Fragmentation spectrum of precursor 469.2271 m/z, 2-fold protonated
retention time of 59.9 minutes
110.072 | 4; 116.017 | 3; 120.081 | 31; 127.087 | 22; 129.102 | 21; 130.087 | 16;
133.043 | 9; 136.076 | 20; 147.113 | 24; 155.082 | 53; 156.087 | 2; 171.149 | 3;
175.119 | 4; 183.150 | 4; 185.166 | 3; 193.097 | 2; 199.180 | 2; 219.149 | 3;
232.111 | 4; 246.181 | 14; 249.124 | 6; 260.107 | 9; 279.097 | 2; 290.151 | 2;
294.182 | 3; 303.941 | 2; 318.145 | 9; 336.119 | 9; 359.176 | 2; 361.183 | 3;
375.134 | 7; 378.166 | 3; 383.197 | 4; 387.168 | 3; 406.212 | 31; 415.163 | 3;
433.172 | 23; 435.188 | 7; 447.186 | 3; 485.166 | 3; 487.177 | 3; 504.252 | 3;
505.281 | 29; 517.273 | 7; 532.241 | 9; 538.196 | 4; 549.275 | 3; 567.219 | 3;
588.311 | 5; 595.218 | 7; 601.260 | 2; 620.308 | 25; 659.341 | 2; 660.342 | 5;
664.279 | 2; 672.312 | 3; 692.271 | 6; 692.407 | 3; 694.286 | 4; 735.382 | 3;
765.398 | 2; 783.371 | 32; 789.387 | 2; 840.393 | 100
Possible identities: {"PGYDVC(+57.02)VK": "99%"}
Modified residues: carbamidomethylation on C6
Monoisotopic mass: 936.4375 Da
Explained intensity: 78%
Backbone bonds with an ion: 7 of 7
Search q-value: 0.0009
Observed mass: 936.440 Da
Cleavage: one end was not made by the enzyme
Fragment ions: 147.113 -> y1+; 246.181 -> y2+; 406.212 -> y3+; 505.281 -> y4+; 620.308 -> y5+; 783.371 -> y6+; 840.393 -> y7+; 155.082 -> b2+; 318.145 -> b3+; 433.172 -> b4+; 532.241 -> b5+; 692.271 -> b6+; 129.102 -> y1-H2O+; 130.087 -> y1-NH3+; 415.163 -> b4-H2O+; 127.087 -> a2+; 290.151 -> a3+; 664.279 -> a6+; 232.111 -> internal VC(+57.02)-CO; 260.107 -> internal VC(+57.02); 279.097 -> internal YD; 336.119 -> internal GYD; 359.176 -> internal VC(+57.02)V; 375.134 -> internal DVC(+57.02); 378.166 -> internal YDV; 435.188 -> internal GYDV; 538.196 -> internal YDVC(+57.02); 133.043 -> immonium C(cam); 136.076 -> immonium Y; 156.087 -> b2+ M+1

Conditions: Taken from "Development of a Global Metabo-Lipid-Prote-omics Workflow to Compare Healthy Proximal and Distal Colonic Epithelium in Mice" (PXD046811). organism=Mus musculus. Sample conditions: genotype: wild type; health: healthy. Peptides were produced with trypsin as the protease. Data were collected with HCD fragmentation on Q Exactive HF-X.